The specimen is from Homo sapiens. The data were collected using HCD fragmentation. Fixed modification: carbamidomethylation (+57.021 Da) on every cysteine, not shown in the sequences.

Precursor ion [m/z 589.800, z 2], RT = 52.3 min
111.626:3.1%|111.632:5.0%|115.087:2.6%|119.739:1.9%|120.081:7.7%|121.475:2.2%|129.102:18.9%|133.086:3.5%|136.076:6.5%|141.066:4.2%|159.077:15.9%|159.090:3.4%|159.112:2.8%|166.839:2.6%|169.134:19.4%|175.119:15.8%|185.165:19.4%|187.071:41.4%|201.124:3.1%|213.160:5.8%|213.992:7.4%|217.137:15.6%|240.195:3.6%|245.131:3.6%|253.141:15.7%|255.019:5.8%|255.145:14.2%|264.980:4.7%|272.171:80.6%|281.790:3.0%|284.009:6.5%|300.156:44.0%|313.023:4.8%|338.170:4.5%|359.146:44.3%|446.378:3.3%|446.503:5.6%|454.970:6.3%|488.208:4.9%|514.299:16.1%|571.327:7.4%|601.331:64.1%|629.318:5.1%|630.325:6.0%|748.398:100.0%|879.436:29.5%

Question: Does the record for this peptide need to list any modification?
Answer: Nope.

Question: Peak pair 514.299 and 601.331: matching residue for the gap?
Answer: It works out to 87.032, which fits serine (S) (residue mass 87.032).

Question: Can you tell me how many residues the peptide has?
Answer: Number of residues: 10.

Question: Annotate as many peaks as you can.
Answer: y1 (175.119), y2 (272.171), y4 (514.299), y5 (601.331), y6 (748.398), y7 (879.436), b2 (187.071), b3 (300.156), y2-NH3 (255.145), a2 (159.077), internal SL (201.124), internal LM-CO (217.137), internal LM (245.131), imm(F) (120.081)

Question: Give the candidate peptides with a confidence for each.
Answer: GELMFSLEPR
Estimated confidence: 99%
Lower-ranked matches: none in contention

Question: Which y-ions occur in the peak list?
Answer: y1, y2, y4, y5, y6 and y7.

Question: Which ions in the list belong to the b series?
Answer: b2 and b3.